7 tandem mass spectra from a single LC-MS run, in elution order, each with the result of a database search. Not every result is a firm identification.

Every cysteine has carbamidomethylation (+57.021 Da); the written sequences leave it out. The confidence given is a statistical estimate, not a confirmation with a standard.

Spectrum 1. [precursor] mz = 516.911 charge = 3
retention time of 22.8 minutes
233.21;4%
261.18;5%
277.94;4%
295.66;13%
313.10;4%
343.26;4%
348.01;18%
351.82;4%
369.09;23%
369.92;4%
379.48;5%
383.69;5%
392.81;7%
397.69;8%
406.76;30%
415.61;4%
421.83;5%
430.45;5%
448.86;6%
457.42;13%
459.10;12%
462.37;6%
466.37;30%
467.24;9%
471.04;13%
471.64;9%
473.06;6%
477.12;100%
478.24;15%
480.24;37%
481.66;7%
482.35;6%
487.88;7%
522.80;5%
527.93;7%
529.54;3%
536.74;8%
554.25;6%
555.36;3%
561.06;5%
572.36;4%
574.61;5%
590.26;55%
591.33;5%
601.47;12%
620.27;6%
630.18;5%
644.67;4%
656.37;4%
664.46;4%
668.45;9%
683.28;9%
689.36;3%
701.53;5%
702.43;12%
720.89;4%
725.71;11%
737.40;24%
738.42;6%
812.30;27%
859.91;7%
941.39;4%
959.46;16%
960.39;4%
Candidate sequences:
- VNKDD(-18.01)EEFIESNK [0.40]
- VNKD(-18.01)DEEFIESNK [0.25]
- VNKDDE(-18.01)EFIESNK [0.10]
- VNKDDEE(-18.01)FIESNK [0.10]
Assignments for the leading candidate:
mz,ion
261.18,y2
348.01,y3
477.12,y4
590.26,y5
295.66,y5++
737.40,y6
369.09,y6++
668.45,y11++
725.71,y12++
457.42,b4
554.25,b5
683.28,b6
812.30,b7
406.76,b7++
959.46,b8
480.24,b8++
536.74,b9++
601.47,b10++
459.10,y4-H2O
572.36,y5-H2O
471.64,b8-NH3++ or b8-H2O++
478.24,y4 isotope
591.33,y5 isotope
738.42,y6 isotope
960.39,b8 isotope

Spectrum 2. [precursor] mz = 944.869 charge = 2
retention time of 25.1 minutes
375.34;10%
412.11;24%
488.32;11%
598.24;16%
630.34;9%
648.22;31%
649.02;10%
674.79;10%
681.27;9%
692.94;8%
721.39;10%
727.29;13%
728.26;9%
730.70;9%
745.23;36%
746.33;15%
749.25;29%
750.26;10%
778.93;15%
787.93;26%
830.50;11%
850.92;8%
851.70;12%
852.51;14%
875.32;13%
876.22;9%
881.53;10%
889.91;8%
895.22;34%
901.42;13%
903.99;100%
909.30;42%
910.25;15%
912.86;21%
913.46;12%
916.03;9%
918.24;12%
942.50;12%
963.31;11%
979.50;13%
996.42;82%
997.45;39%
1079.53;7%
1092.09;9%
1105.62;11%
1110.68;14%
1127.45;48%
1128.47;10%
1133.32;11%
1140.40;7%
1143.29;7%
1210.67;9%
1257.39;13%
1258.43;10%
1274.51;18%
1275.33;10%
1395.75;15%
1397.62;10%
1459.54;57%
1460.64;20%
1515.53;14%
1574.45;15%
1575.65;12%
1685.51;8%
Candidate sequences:
- QGENGQ(+0.98)M(+15.99)MSCTCLGNGK [0.50]
- QGEN(+0.98)GQMM(+15.99)SCTCLGNGK [0.35]
- QGENGQ(+0.98)MM(+15.99)SCTCLGNGK [0.15]
Assignments for the leading candidate:
mz,ion
375.34,y4
488.32,y5
648.22,y6
749.25,y7
909.30,y8
996.42,y9
1127.45,y10
1274.51,y11
730.70,y13++
1574.45,y14
787.93,y14++
852.51,y15++
1140.40,b10
1685.51,b15
630.34,y6-H2O
1257.39,y11-NH3
412.11,b4-NH3
598.24,b6-NH3
745.23,b7-NH3
875.32,b8-H2O
963.31,b9-NH3
649.02,y6 isotope
746.33,b7-NH3 isotope
750.26,y7 isotope
910.25,y8 isotope
997.45,y9 isotope
1128.47,y10 isotope
1258.43,y11-NH3 isotope
1275.33,y11 isotope

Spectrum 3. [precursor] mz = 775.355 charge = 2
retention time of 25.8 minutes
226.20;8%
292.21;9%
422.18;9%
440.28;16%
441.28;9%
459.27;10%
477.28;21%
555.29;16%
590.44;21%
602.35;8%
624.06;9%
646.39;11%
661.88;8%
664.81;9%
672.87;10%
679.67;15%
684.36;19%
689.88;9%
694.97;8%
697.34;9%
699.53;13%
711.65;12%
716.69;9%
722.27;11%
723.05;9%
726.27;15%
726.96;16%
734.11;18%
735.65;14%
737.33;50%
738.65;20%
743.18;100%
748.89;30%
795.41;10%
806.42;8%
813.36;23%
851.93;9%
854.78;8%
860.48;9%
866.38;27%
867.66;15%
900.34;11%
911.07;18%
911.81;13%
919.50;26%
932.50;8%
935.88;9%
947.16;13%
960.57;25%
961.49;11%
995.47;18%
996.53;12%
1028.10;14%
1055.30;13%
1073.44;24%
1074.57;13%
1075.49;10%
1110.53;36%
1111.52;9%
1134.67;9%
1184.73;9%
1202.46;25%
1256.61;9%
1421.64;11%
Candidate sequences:
- VN(-17.03)KDDEEFIESNK [0.70]
Assignments:
mz,ion
477.28,y4
590.44,y5
737.33,y6
866.38,y7
995.47,y8
1110.53,y9
440.28,b4
555.29,b5
684.36,b6
813.36,b7
960.57,b8
1073.44,b9
1202.46,b10
459.27,y4-H2O
422.18,b4-H2O
795.41,b7-H2O
961.49,b8 isotope
996.53,y8 isotope
1074.57,b9 isotope
1111.52,y9 isotope

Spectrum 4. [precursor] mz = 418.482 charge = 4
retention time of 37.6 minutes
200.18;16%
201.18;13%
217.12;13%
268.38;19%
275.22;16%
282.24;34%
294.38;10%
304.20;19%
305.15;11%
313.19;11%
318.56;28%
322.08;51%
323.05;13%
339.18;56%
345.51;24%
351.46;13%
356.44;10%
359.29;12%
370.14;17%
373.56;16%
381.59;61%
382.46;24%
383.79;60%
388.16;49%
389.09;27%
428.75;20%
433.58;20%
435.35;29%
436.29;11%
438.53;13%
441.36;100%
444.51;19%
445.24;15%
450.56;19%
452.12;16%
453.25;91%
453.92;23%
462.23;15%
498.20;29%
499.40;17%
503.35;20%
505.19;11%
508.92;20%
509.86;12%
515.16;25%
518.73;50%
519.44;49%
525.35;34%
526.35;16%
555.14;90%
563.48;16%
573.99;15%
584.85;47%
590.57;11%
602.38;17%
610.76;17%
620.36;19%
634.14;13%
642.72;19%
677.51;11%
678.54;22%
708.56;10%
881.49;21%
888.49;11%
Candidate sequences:
- (+27.99)-RHIQNIDIQHLAGK [0.80]
Assignments:
mz,ion
275.22,y3
388.16,y4
525.35,y5
383.79,y7++
881.49,y8
441.36,y8++
555.14,y10++
322.08,b2
435.35,b3
282.24,b4++
339.18,b5++
453.25,b7++
573.99,b9++
304.20,b2-H2O
436.29,b3 isotope

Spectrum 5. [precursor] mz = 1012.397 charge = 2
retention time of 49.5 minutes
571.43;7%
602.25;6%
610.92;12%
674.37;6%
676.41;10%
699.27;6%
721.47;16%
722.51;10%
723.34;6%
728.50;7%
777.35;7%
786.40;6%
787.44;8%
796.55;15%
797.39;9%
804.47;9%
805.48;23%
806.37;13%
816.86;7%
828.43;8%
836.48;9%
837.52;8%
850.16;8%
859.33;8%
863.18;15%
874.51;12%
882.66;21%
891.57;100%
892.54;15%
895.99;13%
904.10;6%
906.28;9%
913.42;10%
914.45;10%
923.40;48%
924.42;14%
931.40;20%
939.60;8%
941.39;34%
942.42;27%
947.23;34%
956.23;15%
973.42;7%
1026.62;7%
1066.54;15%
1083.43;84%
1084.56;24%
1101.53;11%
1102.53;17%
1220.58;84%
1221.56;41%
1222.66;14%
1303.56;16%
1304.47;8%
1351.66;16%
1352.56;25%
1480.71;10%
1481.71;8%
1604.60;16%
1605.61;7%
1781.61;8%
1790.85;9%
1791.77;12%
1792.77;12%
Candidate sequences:
- IEGDEEMHCSDD(-18.01)GFWSK [0.80]
Assignments:
mz,ion
721.47,y6
836.48,y7
923.40,y8
1083.43,y9
1220.58,y10
610.92,y10++
1351.66,y11
676.41,y11++
1480.71,y12
805.48,y13++
863.18,y14++
1781.61,y15
891.57,y15++
804.47,b7
941.39,b8
1101.53,b9
1303.56,b11
1604.60,b14
1790.85,b15
895.99,b15++
939.60,b16++
1066.54,y9-NH3
796.55,y13-H2O++
786.40,b7-H2O
787.44,b7-NH3
913.42,a8
924.42,y8 isotope
1084.56,y9 isotope
1221.56,y10 isotope
1304.47,b11 isotope
1481.71,y12 isotope
1605.61,b14 isotope
1791.77,b15 isotope

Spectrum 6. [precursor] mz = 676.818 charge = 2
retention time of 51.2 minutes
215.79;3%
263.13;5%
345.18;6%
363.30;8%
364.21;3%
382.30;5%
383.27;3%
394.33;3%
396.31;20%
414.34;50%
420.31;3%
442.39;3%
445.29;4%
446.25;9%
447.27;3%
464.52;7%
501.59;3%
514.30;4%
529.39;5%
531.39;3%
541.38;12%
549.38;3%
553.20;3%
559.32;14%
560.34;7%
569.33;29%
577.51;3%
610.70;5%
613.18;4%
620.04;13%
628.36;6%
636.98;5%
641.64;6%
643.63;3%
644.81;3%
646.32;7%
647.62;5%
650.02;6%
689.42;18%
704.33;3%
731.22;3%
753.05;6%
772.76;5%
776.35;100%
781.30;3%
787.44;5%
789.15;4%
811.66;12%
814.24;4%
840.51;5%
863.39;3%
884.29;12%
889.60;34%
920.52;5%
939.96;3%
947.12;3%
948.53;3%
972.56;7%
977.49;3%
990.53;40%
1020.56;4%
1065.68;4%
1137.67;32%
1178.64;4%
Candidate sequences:
- NTFTLSCDGS(-18.01)LR [0.75]
- NTFTLSCD(-18.01)GSLR [0.10]
Assignments for the leading candidate:
mz,ion
414.34,y4
529.39,y5
689.42,y6
776.35,y7
889.60,y8
445.29,y8++
990.53,y9
1137.67,y10
569.33,y10++
620.04,y11++
363.30,b3
577.51,b5
1065.68,b10
1178.64,b11
396.31,y4-H2O
972.56,y9-H2O
446.25,b4-H2O
559.32,b5-H2O
549.38,a5

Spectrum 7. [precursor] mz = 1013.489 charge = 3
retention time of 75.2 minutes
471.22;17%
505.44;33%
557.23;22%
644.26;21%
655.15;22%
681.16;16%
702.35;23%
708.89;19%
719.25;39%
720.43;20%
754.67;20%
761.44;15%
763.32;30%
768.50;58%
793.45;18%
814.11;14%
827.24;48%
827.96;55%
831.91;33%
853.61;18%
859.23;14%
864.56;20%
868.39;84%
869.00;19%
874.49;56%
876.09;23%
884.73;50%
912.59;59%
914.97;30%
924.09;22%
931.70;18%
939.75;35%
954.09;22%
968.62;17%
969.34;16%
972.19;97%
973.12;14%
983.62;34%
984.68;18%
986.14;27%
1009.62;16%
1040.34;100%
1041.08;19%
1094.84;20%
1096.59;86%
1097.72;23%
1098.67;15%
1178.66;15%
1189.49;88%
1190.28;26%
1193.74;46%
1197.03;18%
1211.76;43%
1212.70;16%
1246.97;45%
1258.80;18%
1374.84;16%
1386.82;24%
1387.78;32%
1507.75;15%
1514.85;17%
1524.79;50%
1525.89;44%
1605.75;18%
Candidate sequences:
- (+27.99)-GM(+15.99)ADQDGLKPTIDKPSEDSPPLEMLGPR [0.40]
Assignments:
mz,ion
702.35,y6
912.59,y8
1009.62,y9
505.44,y9++
1096.59,y10
1211.76,y11
1524.79,y14
763.32,y14++
827.24,y15++
884.73,y16++
1040.34,y19++
1189.49,y22++
793.45,y22+++
1246.97,y23++
874.49,y24+++
719.25,b7
1514.85,b14
972.19,b18++
1507.75,y14-NH3
644.26,b6-H2O
720.43,b7 isotope
1097.72,y10 isotope
1212.70,y11 isotope
1525.89,y14 isotope

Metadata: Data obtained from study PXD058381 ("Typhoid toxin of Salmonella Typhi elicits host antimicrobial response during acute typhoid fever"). Sample origin: Homo sapiens. Recorded for this sample: material: blood plasma, immunodepleted of 14 abundant proteins. Peptides were produced with trypsin as the protease. Instrument: LTQ Orbitrap Elite; fragmentation: CID. MS2 resolution: low (0.5 m/z tolerance).